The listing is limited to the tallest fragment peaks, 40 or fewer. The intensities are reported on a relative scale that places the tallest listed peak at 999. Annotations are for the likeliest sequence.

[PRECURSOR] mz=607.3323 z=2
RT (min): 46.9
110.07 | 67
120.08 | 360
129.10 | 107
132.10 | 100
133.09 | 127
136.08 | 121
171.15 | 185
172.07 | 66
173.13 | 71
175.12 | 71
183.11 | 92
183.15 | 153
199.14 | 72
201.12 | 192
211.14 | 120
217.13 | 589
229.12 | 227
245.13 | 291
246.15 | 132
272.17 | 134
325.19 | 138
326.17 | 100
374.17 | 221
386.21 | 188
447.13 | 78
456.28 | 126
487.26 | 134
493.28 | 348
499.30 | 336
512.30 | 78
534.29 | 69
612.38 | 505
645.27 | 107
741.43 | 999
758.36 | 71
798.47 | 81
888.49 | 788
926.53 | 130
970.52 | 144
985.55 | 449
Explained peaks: 120.08 immonium F, 175.12 y1, 201.12 a2, 217.13 int(PF-28), 229.12 b2, 245.13 int(PF), 272.17 y2, 325.19 int(INP), 326.17 b3, 374.17 int(PFE), 386.21 y3, 487.26 int(PFEL), 493.28 y8^2+, 499.30 y4, 612.38 y5, 741.43 y6, 888.49 y7, 985.55 y8
Putative peptide: LDPFELINPR
Conf.: 99%
Modified residues: none
Calculated monoisotopic mass: 1212.6503 Da
Error: -0.2 ppm
Explained intensity: 73%
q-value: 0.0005
Order not shown by the fragments: L1-D2

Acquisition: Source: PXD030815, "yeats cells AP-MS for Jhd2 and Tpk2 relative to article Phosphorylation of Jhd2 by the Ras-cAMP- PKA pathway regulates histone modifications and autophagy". Source species: Saccharomyces cerevisiae. The study asks how glucose availability, via the Ras-cAMP-PKA pathway, regulates histone H3K4 trimethylation through phosphorylation of the demethylase Jhd2 by the PKA subunit Tpk2. Affinity purification-mass spectrometry of tagged Jhd2 and Tpk2 from yeast was used to find interacting proteins and to map Jhd2 phosphorylation sites (S321, S340). Sample details: material: affinity-purified protein complexes from cell lysate; medium: YPD rich medium; time: grown to OD600 1.0; extract: anti-FLAG or IgG bead affinity purification, on-bead trypsin digest. The protein sample was treated with trypsin for digestion. The mass spectrometer used was Q Exactive HF, with HCD as the fragmentation method.